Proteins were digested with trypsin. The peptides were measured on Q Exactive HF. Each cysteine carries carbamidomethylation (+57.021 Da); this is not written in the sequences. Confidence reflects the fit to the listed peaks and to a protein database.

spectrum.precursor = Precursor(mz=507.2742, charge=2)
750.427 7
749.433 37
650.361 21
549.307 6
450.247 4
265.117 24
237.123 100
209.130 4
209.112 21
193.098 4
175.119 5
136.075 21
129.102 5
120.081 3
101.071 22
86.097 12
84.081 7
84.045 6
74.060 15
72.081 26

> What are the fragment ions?
175.119 y1, 450.247 y3, 549.307 y4, 650.361 y5, 749.433 y6, 265.117 b2, 74.060 a1, 237.123 a2, 72.081 immonium V, 84.045 immonium Q-NH3, 101.071 immonium Q, 120.081 immonium F, 136.075 immonium Y

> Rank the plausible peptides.
TYVTVQFR [99%]

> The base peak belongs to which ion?
m/z 237.123 is due to a2, that is, the first 2 residues (TY), charge 1+, minus CO.

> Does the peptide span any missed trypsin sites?
No missed cleavages.